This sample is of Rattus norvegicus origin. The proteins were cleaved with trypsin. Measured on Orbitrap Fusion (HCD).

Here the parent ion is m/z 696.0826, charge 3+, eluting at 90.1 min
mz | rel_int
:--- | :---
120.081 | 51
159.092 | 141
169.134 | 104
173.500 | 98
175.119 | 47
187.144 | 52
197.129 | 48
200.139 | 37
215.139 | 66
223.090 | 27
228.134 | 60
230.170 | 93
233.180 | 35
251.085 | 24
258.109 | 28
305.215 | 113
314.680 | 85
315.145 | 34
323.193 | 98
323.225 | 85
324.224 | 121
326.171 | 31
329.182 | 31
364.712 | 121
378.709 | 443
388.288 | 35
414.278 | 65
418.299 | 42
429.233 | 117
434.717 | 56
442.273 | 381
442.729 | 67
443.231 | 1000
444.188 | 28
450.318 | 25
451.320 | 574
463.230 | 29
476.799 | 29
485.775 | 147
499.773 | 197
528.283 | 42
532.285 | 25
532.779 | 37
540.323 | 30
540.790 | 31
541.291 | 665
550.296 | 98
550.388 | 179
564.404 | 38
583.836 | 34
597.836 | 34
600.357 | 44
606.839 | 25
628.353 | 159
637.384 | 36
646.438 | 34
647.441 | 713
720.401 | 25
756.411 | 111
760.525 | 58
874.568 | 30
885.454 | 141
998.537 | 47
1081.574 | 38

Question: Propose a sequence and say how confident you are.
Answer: [TMTpro]-HWQEITLNLPVK[TMTpro]
How sure: confident

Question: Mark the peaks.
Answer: 443.231 (b4++); 647.441 (y3+); 541.291 (b6-H2O++); 451.320 (y1+); 378.709 (b3++); 442.273 (b1+); 499.773 (b5++); 550.388 (y2+); 628.353 (b2+); 159.092 (imm(W)); 885.454 (b4+); 324.224 (y3++); 305.215 (whole tag); 756.411 (b3+); 169.134 (int. PV-CO); 550.296 (b6++); 314.680 (b2++); 215.139 (int. IT); 414.278 (a1+); 228.134 (int. LN); 760.525 (y4+); 434.717 (b4-NH3++); 187.144 (int. IT-CO); 197.129 (int. PV); 998.537 (b5+); 600.357 (a2+); 1081.574 (b6-H2O+); 200.139 (int. LN-CO); 315.145 (int. WQ); 597.836 (b7-H2O++); 329.182 (int. TLN); 874.568 (y5+); 444.188 (int. WQE); 258.109 (int. QE); 720.401 (b9++); 606.839 (b7++)

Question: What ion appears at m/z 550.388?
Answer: m/z 550.388, ion y2+, the last 2 residues (VK), charge 1+.

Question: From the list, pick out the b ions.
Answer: b1, b2, b3, b4, b5, b6, b7 and b9.